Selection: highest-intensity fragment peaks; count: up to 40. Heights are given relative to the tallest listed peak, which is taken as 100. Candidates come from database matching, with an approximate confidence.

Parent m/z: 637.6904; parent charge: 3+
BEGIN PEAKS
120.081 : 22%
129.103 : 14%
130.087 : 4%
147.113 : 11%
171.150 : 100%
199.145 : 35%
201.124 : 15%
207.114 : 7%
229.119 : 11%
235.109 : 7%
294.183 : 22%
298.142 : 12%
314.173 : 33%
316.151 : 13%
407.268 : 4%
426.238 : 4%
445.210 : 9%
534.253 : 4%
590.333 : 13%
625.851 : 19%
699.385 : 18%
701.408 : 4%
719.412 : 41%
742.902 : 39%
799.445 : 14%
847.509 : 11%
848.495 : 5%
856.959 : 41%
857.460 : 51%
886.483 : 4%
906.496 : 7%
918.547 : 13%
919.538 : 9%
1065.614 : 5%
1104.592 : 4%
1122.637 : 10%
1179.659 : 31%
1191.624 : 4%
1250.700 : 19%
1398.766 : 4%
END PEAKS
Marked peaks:
y_1 +K	147.113
y_2 +F	294.183
y_3 +I	407.268
y_6 +PSQ	719.412
y_7 +K	847.509
y_8 +A	918.547
y_9 +F	1065.614
y_10 +G	1122.637
y_11 +G	1179.659
y_11 2+	590.333
y_12 +A	1250.700
y_12 2+	625.851
y_13 2+ +F	699.385
y_14 2+ +S	742.902
y_15 2+ +L	799.445
y_16 2+ +D	856.959
y_17 2+ +V	906.496
b_2 +VV	199.145
b_3 +D	314.173
y_1-H2O	129.103
y_1-NH3	130.087
y_6-H2O	701.408
a_2	171.150
int LS	201.124
int SF-CO	207.114
int DL	229.119
int SF	235.109
int DLS-H2O	298.142
int DLS	316.151
int PSQI	426.238
imm. F	120.081
y_16 2+ iso1	857.460
Best match: VVDLSFAGGFAKPSQIFK
Confidence in the match: 0.99
Formula: C91H139N21O24 | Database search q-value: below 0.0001 | Taxon: Nitratidesulfovibrio vulgaris | Neutral mass: 1910.049 Da

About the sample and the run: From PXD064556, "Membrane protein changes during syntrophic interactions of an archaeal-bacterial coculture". The study's record names Nitratidesulfovibrio vulgaris str. Hildenborough and Methanococcus maripaludis S2. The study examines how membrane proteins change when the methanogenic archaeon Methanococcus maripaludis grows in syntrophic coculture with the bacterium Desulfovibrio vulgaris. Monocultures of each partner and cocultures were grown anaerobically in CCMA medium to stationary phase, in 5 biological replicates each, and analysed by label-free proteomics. For digestion, trypsin was used. The spectra come from Orbitrap Exploris 480, and fragmentation was by HCD.